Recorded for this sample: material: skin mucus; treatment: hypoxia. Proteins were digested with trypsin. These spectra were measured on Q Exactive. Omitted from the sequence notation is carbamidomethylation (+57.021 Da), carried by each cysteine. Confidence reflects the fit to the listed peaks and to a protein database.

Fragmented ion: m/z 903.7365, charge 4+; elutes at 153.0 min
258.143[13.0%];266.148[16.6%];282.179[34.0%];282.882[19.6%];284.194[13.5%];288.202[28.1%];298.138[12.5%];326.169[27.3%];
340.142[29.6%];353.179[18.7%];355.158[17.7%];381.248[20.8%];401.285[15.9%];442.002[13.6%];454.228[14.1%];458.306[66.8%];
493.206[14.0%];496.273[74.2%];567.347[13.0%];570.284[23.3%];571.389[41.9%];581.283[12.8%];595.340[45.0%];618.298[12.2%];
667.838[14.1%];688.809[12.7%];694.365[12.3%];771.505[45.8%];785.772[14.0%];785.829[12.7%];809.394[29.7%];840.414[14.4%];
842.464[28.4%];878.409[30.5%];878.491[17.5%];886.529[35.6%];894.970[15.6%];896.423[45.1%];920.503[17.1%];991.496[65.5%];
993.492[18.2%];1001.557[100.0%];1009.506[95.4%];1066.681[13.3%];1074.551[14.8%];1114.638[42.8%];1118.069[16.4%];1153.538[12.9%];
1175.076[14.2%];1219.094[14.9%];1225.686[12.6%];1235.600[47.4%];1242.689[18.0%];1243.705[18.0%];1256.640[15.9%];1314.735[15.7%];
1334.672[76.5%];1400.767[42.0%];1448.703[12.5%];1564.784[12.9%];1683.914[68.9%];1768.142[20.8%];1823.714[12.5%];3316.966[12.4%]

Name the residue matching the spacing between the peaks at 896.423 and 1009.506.
The observed gap, 113.083, agrees with the residue mass of leucine or isoleucine (L/I), 113.084.

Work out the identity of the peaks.
mz,ion
288.202,y2
401.285,y3
458.306,y4
571.389,y5
771.505,y7
886.529,y8
1001.557,y9
1114.638,y10
1242.689,y11
1400.767,y13
1683.914,y16
842.464,y16++
340.142,b3
581.283,b5
694.365,b6
809.394,b7
896.423,b8
1009.506,b9
1235.600,b11
618.298,b11++
1334.672,b12
667.838,b12++
878.409,b8-H2O
991.496,b9-H2O
258.143,internal-VSA
282.179,internal-PAL
284.194,internal-ALV
326.169,internal-PEV
381.248,internal-VPAL
496.273,internal-PALVD
570.284,internal-PSVSAQ
595.340,internal-PALVDV

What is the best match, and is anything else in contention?
AMHIQLDSLPEVPALVDVPSVSAQLDDSLLGLLR, near certain